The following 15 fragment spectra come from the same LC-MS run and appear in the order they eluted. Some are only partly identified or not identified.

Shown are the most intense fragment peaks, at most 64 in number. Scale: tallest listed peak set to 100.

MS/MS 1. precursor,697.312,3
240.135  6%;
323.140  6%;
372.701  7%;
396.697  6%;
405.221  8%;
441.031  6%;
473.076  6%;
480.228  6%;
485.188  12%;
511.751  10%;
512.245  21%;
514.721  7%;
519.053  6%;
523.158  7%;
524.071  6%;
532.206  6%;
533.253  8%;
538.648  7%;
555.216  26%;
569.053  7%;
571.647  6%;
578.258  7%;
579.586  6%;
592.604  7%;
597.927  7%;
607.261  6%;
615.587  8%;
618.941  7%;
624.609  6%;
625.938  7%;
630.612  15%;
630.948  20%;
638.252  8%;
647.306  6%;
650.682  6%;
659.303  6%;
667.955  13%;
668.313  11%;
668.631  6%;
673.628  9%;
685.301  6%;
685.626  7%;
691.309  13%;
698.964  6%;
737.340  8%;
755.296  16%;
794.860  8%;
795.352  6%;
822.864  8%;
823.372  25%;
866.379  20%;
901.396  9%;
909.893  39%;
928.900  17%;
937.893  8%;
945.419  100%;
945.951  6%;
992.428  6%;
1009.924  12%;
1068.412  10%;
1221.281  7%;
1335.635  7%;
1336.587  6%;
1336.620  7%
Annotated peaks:
| m/z | ion |
|---|---|
| 396.697 | y6^2 |
| 511.751 | y8^2 |
| 533.253 | y4 |
| 630.612 | y17^3 |
| 630.948 | y17^3 isotope |
| 659.303 | y11-H2O^2 |
| 668.313 | y11^2 |
| 673.628 | y18^3 |
| 691.309 | precursor-H2O^3 |
| 755.296 | b8 |
| 822.864 | y14^2 |
| 866.379 | y15^2 |
| 901.396 | y16-NH3^2 |
| 909.893 | y16^2 |
| 945.419 | y17^2 |
| 1009.924 | y18^2 |
| 1068.412 | b11 |
| 1335.635 | y11 |
Interpretation: AEASSGDHPTDTEMKEEQK (99%)
Neutral mass: 2088.914 Da
Stretches of unproven order: G6-H8, P9-D11, T12-E13, M14-K15, E16-K19

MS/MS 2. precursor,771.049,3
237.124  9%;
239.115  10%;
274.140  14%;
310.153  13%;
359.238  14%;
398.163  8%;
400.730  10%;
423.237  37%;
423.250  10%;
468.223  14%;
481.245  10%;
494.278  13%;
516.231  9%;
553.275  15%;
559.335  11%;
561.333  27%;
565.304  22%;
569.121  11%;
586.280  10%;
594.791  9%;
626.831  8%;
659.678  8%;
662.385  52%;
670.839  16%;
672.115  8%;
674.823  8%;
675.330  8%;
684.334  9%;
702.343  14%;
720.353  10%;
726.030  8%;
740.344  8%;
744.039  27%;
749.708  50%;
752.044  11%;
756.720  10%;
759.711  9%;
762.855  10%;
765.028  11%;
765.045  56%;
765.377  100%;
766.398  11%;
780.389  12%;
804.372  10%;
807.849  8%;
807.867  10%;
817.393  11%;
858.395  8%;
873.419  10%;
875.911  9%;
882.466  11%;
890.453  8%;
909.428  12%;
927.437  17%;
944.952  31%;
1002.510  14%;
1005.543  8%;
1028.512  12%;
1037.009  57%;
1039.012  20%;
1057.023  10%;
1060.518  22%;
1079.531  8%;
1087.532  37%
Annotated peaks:
| m/z | ion |
|---|---|
| 239.115 | b2 |
| 310.153 | b3 |
| 359.238 | y3 |
| 423.237 | b4 |
| 494.278 | b5 |
| 553.275 | b11-H2O^2 |
| 561.333 | y5 |
| 565.304 | b6 |
| 586.280 | y10-NH3^2 |
| 594.791 | y10^2 |
| 662.385 | y6 |
| 674.823 | b13-NH3^2 |
| 675.330 | b13-NH3^2 isotope |
| 702.343 | y12^2 |
| 749.708 | precursor-CH4SO^3 |
| 765.045 | precursor-H2O^3 |
| 765.377 | precursor-NH3^3 |
| 780.389 | b8 |
| 875.911 | b16^2 |
| 890.453 | b9-H2O |
| 909.428 | y16^2 |
| 944.952 | y17^2 |
| 1028.512 | y19-NH3^2 |
| 1037.009 | y19^2 |
| 1060.518 | y9 |
| 1087.532 | y20^2 |
Interpretation: HTALAANTQSQQNM(ox)HTTTLAR (99%)
Neutral mass: 2310.125 Da
Stretches of unproven order: N7-T8, S10-Q11, N13-H15, L19-R21

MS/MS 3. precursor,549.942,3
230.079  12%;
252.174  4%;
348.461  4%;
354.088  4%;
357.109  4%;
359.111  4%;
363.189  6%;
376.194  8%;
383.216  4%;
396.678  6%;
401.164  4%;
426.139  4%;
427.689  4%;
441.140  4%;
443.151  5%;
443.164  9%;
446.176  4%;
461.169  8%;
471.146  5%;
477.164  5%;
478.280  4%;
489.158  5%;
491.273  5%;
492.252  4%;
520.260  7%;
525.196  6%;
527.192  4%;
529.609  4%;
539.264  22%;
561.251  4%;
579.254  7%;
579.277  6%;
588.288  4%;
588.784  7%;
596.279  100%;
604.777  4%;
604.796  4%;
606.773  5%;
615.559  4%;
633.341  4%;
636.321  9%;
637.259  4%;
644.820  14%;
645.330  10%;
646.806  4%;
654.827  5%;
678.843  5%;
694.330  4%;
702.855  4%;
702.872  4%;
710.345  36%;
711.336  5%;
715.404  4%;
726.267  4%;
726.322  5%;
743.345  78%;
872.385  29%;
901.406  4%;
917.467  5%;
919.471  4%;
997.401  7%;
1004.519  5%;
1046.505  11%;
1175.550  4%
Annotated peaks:
| m/z | ion |
|---|---|
| 579.277 | y10-H2O^2 |
| 588.288 | y10^2 |
| 644.820 | y11^2 |
| 710.345 | y12^2 |
| 715.404 | y6 |
| 917.467 | y8 |
| 1046.505 | y9 |
| 1175.550 | y10 |
Interpretation: DLMLEESDKTHTTK (90%)
Neutral mass: 1646.804 Da
Stretches of unproven order: D1-L2, S7-D8, K9-K14

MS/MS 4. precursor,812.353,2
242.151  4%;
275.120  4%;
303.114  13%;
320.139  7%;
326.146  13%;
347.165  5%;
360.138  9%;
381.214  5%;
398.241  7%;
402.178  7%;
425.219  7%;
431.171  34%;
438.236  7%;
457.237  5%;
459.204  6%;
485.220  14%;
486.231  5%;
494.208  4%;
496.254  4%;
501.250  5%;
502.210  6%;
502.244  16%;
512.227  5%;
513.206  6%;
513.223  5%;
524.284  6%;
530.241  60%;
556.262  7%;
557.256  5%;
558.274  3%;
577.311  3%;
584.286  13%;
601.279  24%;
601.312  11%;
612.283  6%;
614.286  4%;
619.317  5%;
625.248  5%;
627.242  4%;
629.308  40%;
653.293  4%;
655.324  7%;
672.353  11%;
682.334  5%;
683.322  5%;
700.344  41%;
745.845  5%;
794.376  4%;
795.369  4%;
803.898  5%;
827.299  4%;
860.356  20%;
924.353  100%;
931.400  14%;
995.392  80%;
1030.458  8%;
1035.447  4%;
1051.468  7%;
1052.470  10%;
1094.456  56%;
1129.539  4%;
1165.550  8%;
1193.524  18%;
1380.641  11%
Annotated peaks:
| m/z | ion |
|---|---|
| 275.120 | a3 |
| 303.114 | b3 |
| 347.165 | y3 |
| 398.241 | internal QVVA |
| 402.178 | internal C(pam)QV |
| 431.171 | b4 |
| 459.204 | internal GC(pam)QV |
| 494.208 | y4 |
| 501.250 | internal C(pam)QVV |
| 502.244 | a5 |
| 512.227 | b5-H2O |
| 513.206 | b5-NH3 |
| 530.241 | b5 |
| 601.312 | a6 |
| 612.283 | b6-NH3 |
| 625.248 | y5 |
| 629.308 | b6 |
| 672.353 | a7 |
| 682.334 | b7-H2O |
| 683.322 | b7-NH3 |
| 700.344 | b7 |
| 827.299 | y7 |
| 860.356 | y8-CH4SO |
| 924.353 | y8 |
| 931.400 | y9-CH4SO |
| 995.392 | y9 |
| 1030.458 | y10-CH4SO |
| 1094.456 | y10 |
| 1193.524 | y11 |
Interpretation: AGC(pam)QVVAPSDMM(ox)DGR (80%) or AGC(pam)QVVAPSDM(ox)MDGR (20%)
Neutral mass: 1622.691 Da

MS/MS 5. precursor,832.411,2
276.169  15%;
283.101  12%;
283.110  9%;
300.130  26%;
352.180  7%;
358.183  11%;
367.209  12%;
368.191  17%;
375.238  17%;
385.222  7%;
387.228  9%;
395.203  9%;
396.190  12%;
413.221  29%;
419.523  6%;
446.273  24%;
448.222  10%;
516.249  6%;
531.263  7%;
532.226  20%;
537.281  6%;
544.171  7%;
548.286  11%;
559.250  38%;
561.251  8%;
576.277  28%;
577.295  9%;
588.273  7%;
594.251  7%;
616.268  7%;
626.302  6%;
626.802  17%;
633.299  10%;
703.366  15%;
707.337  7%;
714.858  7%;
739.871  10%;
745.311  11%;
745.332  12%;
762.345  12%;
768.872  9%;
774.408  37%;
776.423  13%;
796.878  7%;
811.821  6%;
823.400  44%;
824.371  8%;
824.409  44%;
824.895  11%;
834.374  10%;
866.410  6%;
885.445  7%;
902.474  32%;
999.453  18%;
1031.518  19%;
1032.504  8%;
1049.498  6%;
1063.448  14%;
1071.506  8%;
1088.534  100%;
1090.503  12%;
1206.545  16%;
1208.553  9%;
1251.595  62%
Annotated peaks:
| m/z | ion |
|---|---|
| 276.169 | y2 |
| 283.101 | b3-NH3 |
| 300.130 | b3 |
| 375.238 | y3 |
| 385.222 | a4 |
| 395.203 | b4-H2O |
| 396.190 | b4-NH3 |
| 413.221 | b4 |
| 446.273 | y4 |
| 448.222 | internal GNIY |
| 548.286 | a5 |
| 559.250 | b5-NH3 |
| 576.277 | b5 |
| 616.268 | b6-NH3 |
| 626.302 | y11^2 |
| 633.299 | b6 |
| 703.366 | y6 |
| 739.871 | y13^2 |
| 745.311 | b7-NH3 |
| 762.345 | b7 |
| 774.408 | y7 |
| 823.400 | precursor-H2O^2 |
| 885.445 | y8-NH3 |
| 902.474 | y8 |
| 1031.518 | y9 |
| 1071.506 | b10-H2O |
| 1088.534 | y10 |
| 1251.595 | y11 |
Interpretation: QGNIYGEQAQEAVTR (99%)
Neutral mass: 1662.807 Da
Stretches of unproven order: Q1-G2, Q10-E11, T14-R15

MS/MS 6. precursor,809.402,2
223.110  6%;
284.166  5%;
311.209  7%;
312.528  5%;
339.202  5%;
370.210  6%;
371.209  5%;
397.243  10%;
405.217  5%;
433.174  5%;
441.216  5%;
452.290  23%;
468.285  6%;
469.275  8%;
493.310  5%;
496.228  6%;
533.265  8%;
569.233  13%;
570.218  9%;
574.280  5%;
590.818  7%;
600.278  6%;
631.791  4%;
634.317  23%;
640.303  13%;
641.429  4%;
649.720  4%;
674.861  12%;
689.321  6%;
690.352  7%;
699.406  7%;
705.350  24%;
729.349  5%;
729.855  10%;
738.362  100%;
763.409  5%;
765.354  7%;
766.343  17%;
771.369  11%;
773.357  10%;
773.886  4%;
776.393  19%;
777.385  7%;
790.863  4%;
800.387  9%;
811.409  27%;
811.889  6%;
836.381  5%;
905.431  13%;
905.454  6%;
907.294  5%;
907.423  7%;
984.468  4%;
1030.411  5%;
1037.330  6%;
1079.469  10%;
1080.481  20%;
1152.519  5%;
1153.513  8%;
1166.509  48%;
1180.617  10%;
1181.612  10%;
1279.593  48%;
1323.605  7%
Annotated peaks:
| m/z | ion |
|---|---|
| 311.209 | a4 |
| 339.202 | b4 |
| 397.243 | internal PVLS |
| 405.217 | y3 |
| 452.290 | b5 |
| 533.265 | y4 |
| 631.791 | y11-NH3^2 |
| 634.317 | y5 |
| 640.303 | y11^2 |
| 705.350 | y6 |
| 729.349 | y13-H2O^2 |
| 729.855 | y13-NH3^2 |
| 738.362 | y13^2 |
| 765.354 | y14-NH3^2 |
| 773.886 | y14^2 |
| 776.393 | y7 |
| 800.387 | precursor-H2O^2 |
| 905.431 | y8 |
| 984.468 | b10 |
| 1079.469 | y9 |
| 1166.509 | y10 |
| 1279.593 | y11 |
Interpretation: AAPVLSC(pam)EAATQTER (99%)
Neutral mass: 1616.789 Da
Stretches of unproven order: P3-V4, T13-R15

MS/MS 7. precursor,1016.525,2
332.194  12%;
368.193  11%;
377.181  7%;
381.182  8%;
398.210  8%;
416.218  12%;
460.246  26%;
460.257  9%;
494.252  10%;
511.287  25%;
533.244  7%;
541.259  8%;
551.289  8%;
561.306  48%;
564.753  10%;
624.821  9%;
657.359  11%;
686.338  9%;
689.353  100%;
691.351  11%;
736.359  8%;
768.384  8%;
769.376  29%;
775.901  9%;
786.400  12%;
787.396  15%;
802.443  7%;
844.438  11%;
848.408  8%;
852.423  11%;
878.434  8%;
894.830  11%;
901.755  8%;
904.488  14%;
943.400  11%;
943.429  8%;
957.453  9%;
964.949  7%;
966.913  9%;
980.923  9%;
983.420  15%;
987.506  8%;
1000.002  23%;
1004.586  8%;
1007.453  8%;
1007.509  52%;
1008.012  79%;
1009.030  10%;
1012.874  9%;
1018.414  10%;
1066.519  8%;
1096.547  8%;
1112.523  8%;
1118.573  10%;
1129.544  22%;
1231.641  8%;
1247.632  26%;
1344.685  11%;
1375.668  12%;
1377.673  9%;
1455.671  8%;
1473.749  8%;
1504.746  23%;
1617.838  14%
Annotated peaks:
| m/z | ion |
|---|---|
| 332.194 | y3 |
| 398.210 | b4-H2O |
| 416.218 | b4 |
| 460.246 | y4 |
| 494.252 | y9-NH3^2 |
| 511.287 | b5-H2O |
| 551.289 | y10-NH3^2 |
| 561.306 | y5 |
| 657.359 | b6 |
| 689.353 | y6 |
| 768.384 | b7-H2O |
| 769.376 | b7-NH3 |
| 786.400 | b7 |
| 802.443 | y7 |
| 852.423 | y15^2 |
| 987.506 | y9-NH3 |
| 1007.509 | precursor-H2O^2 |
| 1008.012 | precursor-NH3^2 |
| 1112.523 | b10-NH3 |
| 1118.573 | y10 |
| 1129.544 | b10 |
| 1375.668 | y12 |
Interpretation: QTVSLQEQNTTLQTQNAK (99%)
Neutral mass: 2031.035 Da
Stretches of unproven order: Q1-V3, L5-Q6, N9-T10, N16-K18

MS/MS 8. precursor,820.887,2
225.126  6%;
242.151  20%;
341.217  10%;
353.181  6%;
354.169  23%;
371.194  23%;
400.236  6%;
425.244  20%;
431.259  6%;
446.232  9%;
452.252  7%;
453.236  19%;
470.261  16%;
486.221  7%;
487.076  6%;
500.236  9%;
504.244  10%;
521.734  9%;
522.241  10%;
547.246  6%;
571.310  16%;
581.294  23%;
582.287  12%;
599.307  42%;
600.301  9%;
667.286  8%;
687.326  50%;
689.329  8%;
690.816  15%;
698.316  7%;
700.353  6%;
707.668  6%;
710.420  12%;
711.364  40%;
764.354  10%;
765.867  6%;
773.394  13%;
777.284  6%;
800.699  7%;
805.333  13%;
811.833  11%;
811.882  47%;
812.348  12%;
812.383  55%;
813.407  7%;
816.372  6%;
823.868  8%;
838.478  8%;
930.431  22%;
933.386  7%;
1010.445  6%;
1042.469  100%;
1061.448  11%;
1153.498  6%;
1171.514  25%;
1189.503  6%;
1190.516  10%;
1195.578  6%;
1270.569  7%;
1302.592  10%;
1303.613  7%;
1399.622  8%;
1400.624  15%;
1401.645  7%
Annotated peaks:
| m/z | ion |
|---|---|
| 225.126 | b2-NH3 |
| 242.151 | b2 |
| 353.181 | b3-H2O |
| 354.169 | b3-NH3 |
| 371.194 | b3 |
| 452.252 | b4-H2O |
| 453.236 | b4-NH3 |
| 470.261 | b4 |
| 521.734 | y9^2 |
| 522.241 | y9^2 isotope |
| 571.310 | a5 |
| 581.294 | b5-H2O |
| 582.287 | b5-NH3 |
| 599.307 | b5 |
| 687.326 | y6 |
| 811.882 | precursor-H2O^2 |
| 812.383 | precursor-NH3^2 |
| 816.372 | y7 |
| 1042.469 | y9 |
| 1153.498 | y10-H2O |
| 1171.514 | y10 |
| 1270.569 | y11 |
| 1399.622 | y12 |
Interpretation: QLEVEPEEPEAENK (90%)
Neutral mass: 1639.759 Da
Stretches of unproven order: Q1-L2, P6-E7, P9-K14

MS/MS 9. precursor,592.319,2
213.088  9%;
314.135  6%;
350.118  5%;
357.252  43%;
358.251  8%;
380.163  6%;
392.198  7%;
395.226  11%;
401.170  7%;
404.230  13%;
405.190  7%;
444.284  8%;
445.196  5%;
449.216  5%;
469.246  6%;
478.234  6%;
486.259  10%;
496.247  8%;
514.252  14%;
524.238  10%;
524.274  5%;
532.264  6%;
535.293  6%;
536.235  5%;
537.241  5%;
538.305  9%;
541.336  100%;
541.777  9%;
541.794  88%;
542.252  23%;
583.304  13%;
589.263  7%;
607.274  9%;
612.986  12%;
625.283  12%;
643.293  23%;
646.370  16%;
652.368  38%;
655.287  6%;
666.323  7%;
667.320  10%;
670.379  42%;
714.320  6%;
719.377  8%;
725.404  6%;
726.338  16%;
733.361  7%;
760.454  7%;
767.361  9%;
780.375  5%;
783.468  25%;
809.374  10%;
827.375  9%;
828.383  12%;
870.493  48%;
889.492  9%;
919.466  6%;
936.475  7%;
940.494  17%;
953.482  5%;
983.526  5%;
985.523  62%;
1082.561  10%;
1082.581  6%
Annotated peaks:
| m/z | ion |
|---|---|
| 213.088 | internal PD |
| 314.135 | b3 |
| 357.252 | y3 |
| 401.170 | b4 |
| 444.284 | y4 |
| 445.196 | internal DSLE |
| 486.259 | a5 |
| 496.247 | b5-H2O |
| 514.252 | b5 |
| 541.336 | y5 |
| 541.794 | y10^2 |
| 542.252 | internal PDSLE |
| 583.304 | precursor-H2O^2 |
| 625.283 | b6-H2O |
| 643.293 | b6 |
| 652.368 | y6-H2O |
| 670.379 | y6 |
| 783.468 | y7 |
| 809.374 | b8-H2O |
| 827.375 | b8 |
| 870.493 | y8 |
| 985.523 | y9 |
| 1082.581 | y10 |
Interpretation: TPDSLEPSPLK (99%)
Neutral mass: 1182.623 Da
Stretches of unproven order: P9-K11

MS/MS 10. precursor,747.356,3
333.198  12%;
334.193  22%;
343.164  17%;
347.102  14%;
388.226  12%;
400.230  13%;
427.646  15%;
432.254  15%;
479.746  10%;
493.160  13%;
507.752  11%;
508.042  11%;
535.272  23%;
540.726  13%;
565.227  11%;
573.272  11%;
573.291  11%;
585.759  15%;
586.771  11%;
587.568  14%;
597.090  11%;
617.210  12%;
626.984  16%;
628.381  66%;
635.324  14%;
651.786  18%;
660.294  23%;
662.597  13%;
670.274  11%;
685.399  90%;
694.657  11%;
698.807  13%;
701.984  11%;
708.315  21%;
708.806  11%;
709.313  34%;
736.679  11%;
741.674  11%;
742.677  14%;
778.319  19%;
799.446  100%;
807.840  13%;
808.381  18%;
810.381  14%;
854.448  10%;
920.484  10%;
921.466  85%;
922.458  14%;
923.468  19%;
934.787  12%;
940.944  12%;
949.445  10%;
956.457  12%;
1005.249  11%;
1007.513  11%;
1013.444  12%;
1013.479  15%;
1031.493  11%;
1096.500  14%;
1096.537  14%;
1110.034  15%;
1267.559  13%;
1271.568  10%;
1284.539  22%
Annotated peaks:
| m/z | ion |
|---|---|
| 334.193 | y7-H2O^2 |
| 347.102 | internal C(pam)DG |
| 400.230 | y8^2 |
| 432.254 | y4 |
| 573.272 | y11^2 |
| 628.381 | y6 |
| 651.786 | y12-NH3^2 |
| 660.294 | y12^2 |
| 685.399 | y7 |
| 708.315 | y13-NH3^2 |
| 709.313 | b6 |
| 741.674 | precursor-NH3^3 |
| 778.319 | b13^2 |
| 799.446 | y8 |
| 808.381 | b7 |
| 921.466 | b8 |
| 956.457 | y9-NH3 |
| 1013.479 | y10-NH3 |
| 1267.559 | b11 |
Interpretation: NM(ox)VHPNVIC(pam)DGC(pam)NGPVVGTR (90%)
Neutral mass: 2239.046 Da
Stretches of unproven order: N1-N6, D10-G11, P15-V16, V17-R20

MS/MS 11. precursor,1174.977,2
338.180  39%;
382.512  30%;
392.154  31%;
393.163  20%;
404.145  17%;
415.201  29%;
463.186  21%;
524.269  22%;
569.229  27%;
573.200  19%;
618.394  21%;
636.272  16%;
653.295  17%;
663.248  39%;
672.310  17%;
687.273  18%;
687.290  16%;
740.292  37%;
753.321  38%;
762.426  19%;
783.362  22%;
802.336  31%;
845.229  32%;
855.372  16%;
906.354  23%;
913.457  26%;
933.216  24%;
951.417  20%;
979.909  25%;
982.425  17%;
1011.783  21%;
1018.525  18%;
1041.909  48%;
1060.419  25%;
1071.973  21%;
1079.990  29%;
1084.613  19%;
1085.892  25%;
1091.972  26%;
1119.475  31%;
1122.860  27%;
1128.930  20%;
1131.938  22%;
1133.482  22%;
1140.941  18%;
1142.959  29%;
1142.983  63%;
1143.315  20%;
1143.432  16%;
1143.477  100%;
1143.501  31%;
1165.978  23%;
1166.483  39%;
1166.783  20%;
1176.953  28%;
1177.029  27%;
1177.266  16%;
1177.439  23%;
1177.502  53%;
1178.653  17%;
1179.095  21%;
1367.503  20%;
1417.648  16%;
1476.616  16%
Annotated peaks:
| m/z | ion |
|---|---|
| 338.180 | y2 |
| 524.269 | y3 |
| 636.272 | y4-NH3 |
| 653.295 | y4 |
| 740.292 | b6 |
| 982.425 | y7 |
| 1060.419 | y17^2 |
| 1119.475 | y8 |
| 1165.978 | precursor-H2O^2 |
| 1166.483 | precursor-NH3^2 |
| 1367.503 | b12 |
Interpretation: TQYEAM(ox)ASSNMHEAEEWYR (85%) or TQYEAMASSNM(ox)HEAEEWYR (5%)
Neutral mass: 2347.939 Da
Stretches of unproven order: T1-Q2, Y3-M6, A7-M11, E13-E15, Y18-R19

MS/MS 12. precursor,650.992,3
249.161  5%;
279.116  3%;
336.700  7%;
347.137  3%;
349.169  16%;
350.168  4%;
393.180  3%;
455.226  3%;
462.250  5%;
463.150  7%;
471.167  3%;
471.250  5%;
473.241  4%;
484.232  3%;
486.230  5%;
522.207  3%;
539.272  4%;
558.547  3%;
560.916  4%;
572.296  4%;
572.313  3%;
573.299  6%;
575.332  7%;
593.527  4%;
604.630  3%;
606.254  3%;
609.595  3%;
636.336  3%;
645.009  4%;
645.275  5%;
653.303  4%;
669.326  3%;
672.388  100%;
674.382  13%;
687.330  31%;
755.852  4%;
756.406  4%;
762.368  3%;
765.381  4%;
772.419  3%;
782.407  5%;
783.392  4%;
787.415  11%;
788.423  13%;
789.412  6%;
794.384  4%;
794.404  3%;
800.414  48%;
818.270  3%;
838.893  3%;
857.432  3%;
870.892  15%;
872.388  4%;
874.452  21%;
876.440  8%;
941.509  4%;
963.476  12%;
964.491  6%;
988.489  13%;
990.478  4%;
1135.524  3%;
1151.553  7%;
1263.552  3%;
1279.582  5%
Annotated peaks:
| m/z | ion |
|---|---|
| 336.700 | y5^2 |
| 349.169 | y2 |
| 455.226 | b4-H2O |
| 462.250 | y3 |
| 473.241 | b4 |
| 486.230 | y8-NH3^2 |
| 539.272 | b9^2 |
| 572.296 | b5 |
| 575.332 | y4 |
| 669.326 | b6-H2O |
| 672.388 | y5 |
| 687.330 | b6 |
| 772.419 | a7 |
| 782.407 | b7-H2O |
| 783.392 | b7-NH3 |
| 787.415 | y6 |
| 800.414 | b7 |
| 857.432 | y7-NH3 |
| 874.452 | y7 |
| 963.476 | b8 |
| 988.489 | y8 |
| 1151.553 | y9 |
| 1279.582 | b11 |
Interpretation: NKTEVDIYNSDPLIC(pam)R (99%)
Neutral mass: 1949.954 Da
Stretches of unproven order: N1-E4, C15-R16

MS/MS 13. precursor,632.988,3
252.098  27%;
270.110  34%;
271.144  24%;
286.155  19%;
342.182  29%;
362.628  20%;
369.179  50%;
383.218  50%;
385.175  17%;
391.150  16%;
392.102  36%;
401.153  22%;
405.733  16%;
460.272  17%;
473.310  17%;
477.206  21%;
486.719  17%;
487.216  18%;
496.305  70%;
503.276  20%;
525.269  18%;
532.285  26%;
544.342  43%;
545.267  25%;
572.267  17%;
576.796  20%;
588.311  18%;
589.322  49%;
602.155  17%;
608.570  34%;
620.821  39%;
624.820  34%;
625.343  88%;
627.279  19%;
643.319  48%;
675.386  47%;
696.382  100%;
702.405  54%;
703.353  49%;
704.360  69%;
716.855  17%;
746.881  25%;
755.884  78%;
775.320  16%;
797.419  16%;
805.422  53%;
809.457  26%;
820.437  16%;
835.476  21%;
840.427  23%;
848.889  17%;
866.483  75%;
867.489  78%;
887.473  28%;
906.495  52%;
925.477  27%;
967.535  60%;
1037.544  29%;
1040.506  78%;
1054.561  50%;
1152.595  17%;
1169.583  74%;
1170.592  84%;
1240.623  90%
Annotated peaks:
| m/z | ion |
|---|---|
| 270.110 | b3-H2O |
| 369.179 | b4-H2O |
| 383.218 | y3 |
| 496.305 | y4 |
| 576.796 | y11-NH3^2 |
| 620.821 | y12^2 |
| 625.343 | y5 |
| 696.382 | y6 |
| 746.881 | y15-H2O^2 |
| 755.884 | y15^2 |
| 805.422 | y16^2 |
| 809.457 | y7 |
| 840.427 | y17-NH3^2 |
| 866.483 | y8 |
| 867.489 | y8 isotope |
| 967.535 | y9 |
| 1037.544 | y10-NH3 |
| 1054.561 | y10 |
| 1169.583 | y11 |
| 1170.592 | y11 isotope |
| 1240.623 | y12 |
Interpretation: (ac)-ASSVGNVADSTGLAELAHR (99%)
Neutral mass: 1895.942 Da
Stretches of unproven order: A1-S3, G5-V7, A17-R19

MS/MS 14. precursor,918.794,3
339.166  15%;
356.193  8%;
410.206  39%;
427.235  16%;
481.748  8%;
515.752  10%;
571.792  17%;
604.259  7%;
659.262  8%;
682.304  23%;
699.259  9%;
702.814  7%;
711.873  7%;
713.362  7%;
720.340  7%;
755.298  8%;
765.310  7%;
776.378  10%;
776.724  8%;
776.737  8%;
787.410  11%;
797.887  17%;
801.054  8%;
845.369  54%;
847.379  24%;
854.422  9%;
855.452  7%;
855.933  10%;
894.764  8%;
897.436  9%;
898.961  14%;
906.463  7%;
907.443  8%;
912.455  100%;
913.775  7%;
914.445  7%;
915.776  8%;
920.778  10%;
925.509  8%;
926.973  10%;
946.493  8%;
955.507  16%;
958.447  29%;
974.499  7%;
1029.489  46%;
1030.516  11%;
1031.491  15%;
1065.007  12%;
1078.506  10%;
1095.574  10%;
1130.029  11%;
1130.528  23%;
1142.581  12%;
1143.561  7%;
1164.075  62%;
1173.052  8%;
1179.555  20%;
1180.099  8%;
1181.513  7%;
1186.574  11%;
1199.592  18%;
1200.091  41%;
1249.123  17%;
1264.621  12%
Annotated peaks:
| m/z | ion |
|---|---|
| 339.166 | b3-NH3 |
| 356.193 | b3 |
| 410.206 | b4-NH3 |
| 427.235 | b4 |
| 571.792 | y9^2 |
| 682.304 | y5 |
| 797.887 | b15-NH3^2 |
| 845.369 | y6 |
| 854.422 | b16-NH3^2 |
| 912.455 | precursor-H2O^3 |
| 946.493 | b18-NH3^2 |
| 958.447 | y7 |
| 1029.489 | y8 |
| 1065.007 | y18^2 |
| 1142.581 | y9 |
| 1164.075 | y20^2 |
| 1199.592 | y21^2 |
| 1200.091 | y21^2 isotope |
| 1249.123 | y22^2 |
Interpretation: QQVAPTDDETGKELVLALYDYQEK via the M+1 peak (90%)
Neutral mass: 2753.360 Da (M+1 peak)
Stretches of unproven order: P5-T6, D7-V15, D20-K24

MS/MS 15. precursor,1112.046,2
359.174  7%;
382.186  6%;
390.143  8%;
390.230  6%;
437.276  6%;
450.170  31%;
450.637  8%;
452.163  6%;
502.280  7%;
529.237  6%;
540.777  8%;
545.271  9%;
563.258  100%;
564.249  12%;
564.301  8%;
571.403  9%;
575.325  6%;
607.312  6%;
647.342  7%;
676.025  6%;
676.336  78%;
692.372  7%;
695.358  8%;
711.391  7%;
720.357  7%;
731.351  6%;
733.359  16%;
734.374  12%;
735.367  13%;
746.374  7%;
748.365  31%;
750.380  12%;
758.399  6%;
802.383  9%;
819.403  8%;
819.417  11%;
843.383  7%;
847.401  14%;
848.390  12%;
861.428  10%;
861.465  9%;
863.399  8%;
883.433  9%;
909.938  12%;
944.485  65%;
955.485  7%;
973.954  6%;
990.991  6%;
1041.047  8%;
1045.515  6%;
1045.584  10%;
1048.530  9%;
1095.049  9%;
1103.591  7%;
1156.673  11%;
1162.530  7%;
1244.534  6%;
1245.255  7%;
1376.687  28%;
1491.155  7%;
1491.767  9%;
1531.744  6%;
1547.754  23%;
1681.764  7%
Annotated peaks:
| m/z | ion |
|---|---|
| 359.174 | internal NPF |
| 450.170 | b3 |
| 545.271 | y4-H2O |
| 563.258 | b4 |
| 676.336 | b5 |
| 733.359 | b6 |
| 748.365 | y6 |
| 819.403 | a7 |
| 847.401 | b7 |
| 944.485 | y8 |
| 1376.687 | y12 |
| 1547.754 | y14 |
Interpretation: (ac)-MEFLLGNPFSTPVGQC(pam)LEK (90%)
Neutral mass: 2222.077 Da
Stretches of unproven order: M1-F3, P8-T11, P12-V13, G14-K19

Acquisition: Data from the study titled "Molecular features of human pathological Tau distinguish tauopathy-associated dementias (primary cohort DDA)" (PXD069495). In terms of species, the sample is from Homo sapiens. Experimental condition: material: cerebral cortex; clinical group: Alzheimer disease; extract: sarkosyl-insoluble fraction. Proteolysis: trypsin. Instrument = timsTOF Pro.